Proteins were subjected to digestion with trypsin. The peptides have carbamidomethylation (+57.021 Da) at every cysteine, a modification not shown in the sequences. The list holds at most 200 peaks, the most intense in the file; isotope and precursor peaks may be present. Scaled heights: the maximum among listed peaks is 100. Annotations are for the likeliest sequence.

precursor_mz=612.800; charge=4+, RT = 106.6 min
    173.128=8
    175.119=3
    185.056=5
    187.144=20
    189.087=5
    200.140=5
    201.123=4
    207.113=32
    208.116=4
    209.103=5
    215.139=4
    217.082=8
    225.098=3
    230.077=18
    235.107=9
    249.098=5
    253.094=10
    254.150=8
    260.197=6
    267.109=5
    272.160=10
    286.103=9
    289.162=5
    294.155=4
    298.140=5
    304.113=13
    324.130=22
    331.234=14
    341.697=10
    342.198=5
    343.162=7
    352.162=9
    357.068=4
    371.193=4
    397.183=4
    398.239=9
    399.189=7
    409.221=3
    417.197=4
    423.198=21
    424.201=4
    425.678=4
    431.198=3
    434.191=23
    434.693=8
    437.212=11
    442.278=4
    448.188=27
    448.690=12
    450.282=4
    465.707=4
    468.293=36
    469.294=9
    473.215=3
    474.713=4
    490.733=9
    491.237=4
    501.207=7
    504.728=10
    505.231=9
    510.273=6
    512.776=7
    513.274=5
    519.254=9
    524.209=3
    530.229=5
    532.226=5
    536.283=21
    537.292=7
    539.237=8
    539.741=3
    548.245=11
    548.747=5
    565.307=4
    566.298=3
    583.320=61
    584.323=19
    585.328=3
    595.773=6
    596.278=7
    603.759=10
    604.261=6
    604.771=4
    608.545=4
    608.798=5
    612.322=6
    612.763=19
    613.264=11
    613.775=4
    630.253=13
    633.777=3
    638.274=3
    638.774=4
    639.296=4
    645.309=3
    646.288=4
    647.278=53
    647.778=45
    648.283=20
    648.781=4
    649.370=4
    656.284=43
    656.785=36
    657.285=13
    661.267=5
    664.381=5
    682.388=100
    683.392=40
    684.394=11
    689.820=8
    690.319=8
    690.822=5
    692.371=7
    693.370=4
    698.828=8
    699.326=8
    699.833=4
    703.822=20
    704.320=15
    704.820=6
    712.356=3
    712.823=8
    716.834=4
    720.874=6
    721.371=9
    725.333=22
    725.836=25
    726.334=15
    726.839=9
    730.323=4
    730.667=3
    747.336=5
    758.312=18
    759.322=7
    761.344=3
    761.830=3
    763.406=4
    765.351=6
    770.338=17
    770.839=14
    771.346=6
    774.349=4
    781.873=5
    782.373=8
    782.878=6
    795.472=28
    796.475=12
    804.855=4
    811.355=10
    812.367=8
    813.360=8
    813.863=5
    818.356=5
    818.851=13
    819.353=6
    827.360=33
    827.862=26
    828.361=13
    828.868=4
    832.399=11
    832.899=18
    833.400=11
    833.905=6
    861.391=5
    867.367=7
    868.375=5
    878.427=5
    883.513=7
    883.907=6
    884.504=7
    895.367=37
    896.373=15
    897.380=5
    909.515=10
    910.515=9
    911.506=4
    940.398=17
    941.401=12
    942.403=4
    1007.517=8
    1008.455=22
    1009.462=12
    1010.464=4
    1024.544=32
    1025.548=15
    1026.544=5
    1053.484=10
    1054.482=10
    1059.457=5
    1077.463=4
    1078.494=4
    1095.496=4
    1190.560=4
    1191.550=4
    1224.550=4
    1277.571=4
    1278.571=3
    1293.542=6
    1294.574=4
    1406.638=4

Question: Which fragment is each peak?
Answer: int(IS-CO) = 173.128 | int(SE-CO) = 189.087 | int(IS) = 201.123 | a2 = 207.113 | a2+i = 208.116 | int(HA) = 209.103 | int(SE) = 217.082 | int(DH-CO) = 225.098 | int(N[Deamidated]N) = 230.077 | b2 = 235.107 | int(EH-H2O) = 249.098 | int(DH) = 253.094 | y2 = 260.197 | int(EH) = 267.109 | int(SES-H2O) = 286.103 | int(SES) = 304.113 | int(DHA) = 324.130 | y3 = 331.234 | y6^2 = 341.697 | y6^2+i = 342.198 | int(IN[Deamidated]N) = 343.162 | int(VDH) = 352.162 | y7^2 = 398.239 | int(ISES) = 417.197 | int(VDHA) = 423.198 | int(VDHA)+i = 424.201 | int(DHAI) = 437.212 | b7^2 = 448.188 | b7^2+i = 448.690 | y4-H2O = 450.282 | y4 = 468.293 | y4+i = 469.294 | a4 = 473.215 | b4 = 501.207 | b8^2 = 504.728 | b8^2+i = 505.231 | y9^2 = 512.776 | y9^2+i = 513.274 | int(EHEQ) = 524.209 | int(HEQH) = 532.226 | b9-H2O^2 = 539.237 | b9-H2O^2+i = 539.741 | b9^2 = 548.245 | b9^2+i = 548.747 | y5-H2O = 565.307 | y5-NH3 = 566.298 | y5 = 583.320 | y5+i = 584.323 | y5+2i = 585.328 | b10-H2O^2 = 603.759 | b10-H2O^2+i = 604.261 | precursor-NH3^4 = 608.545 | precursor-NH3^4+i = 608.798 | b5 = 630.253 | b11-H2O^2 = 647.278 | b11-H2O^2+i = 647.778 | b11-H2O^2+2i = 648.283 | b11-H2O^2+3i = 648.781 | b11^2 = 656.284 | b11^2+i = 656.785 | b11^2+2i = 657.285 | y6-H2O = 664.381 | y6 = 682.388 | y6+i = 683.392 | y6+2i = 684.394 | b12-H2O^2 = 703.822 | b12-H2O^2+i = 704.320 | b12-H2O^2+2i = 704.820 | y13-NH3^2 = 712.356 | b12^2 = 712.823 | y13^2 = 720.874 | y13^2+i = 721.371 | b6 = 758.312 | b13-NH3^2 = 761.830 | b13^2 = 770.338 | b13^2+i = 770.839 | b13^2+2i = 771.346 | y7 = 795.472 | y7+i = 796.475 | b14-H2O^2 = 818.356 | b14-NH3^2 = 818.851 | b14-NH3^2+i = 819.353 | b14^2 = 827.360 | b14^2+i = 827.862 | b14^2+2i = 828.361 | b14^2+3i = 828.868 | b15^2 = 883.907 | b7 = 895.367 | b7+i = 896.373 | b7+2i = 897.380 | y8 = 909.515 | y8+i = 910.515 | y9-NH3 = 1007.517 | b8 = 1008.455 | b8+i = 1009.462 | b8+2i = 1010.464 | y9 = 1024.544 | y9+i = 1025.548 | y9+2i = 1026.544 | b9-H2O = 1077.463 | b9 = 1095.496 | b11-H2O = 1293.542 | b12-H2O = 1406.638

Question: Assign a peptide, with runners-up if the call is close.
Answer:
1) AYEHEQHISESIN[Deamidated]NIVDHAIK | high, 98%

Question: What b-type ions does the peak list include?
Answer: b2, b4, b5, b6, b7, b8, b9, b11, b12, b13, b14 and b15.

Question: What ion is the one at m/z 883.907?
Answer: m/z: 883.907 | Ion: b15^2 | Description: the first 15 residues (AYEHEQHISESINNI), charge 2+